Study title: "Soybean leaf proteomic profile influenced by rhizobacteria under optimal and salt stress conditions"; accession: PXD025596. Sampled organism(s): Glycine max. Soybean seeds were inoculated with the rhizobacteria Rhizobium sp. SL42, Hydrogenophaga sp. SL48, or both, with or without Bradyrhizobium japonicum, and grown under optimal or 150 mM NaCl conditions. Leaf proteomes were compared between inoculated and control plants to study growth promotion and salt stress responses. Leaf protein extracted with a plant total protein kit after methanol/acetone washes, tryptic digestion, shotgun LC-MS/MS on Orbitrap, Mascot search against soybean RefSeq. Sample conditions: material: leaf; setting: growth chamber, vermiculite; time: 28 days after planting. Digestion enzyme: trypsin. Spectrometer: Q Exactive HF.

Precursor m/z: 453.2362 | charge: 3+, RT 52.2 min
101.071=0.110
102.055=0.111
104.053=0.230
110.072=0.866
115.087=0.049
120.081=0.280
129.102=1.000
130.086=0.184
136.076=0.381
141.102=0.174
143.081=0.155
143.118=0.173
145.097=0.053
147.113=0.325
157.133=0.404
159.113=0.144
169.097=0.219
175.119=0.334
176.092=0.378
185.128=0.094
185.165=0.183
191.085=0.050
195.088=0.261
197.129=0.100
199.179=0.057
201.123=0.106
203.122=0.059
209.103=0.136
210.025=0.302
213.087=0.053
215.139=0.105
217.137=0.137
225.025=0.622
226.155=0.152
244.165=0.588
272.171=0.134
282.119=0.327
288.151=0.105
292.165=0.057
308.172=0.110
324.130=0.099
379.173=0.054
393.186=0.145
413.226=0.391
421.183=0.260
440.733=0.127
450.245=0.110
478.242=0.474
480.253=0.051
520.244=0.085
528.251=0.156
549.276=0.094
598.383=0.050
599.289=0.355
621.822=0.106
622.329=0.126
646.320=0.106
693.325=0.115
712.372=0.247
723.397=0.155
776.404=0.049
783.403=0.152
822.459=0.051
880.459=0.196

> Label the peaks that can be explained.
immonium H	110.072
y1	175.119
b2	195.088
b3	282.119
b6 2+	288.151
internal ADH	324.130
b4	379.173
y3	413.226
y8 2+	440.733
a5	450.245
b5	478.242
y4	528.251
y5	599.289
b7	646.320
y6	712.372
y7	783.403
y8	880.459

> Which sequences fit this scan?
HGSPVPALADHTR
Confidence: 0.99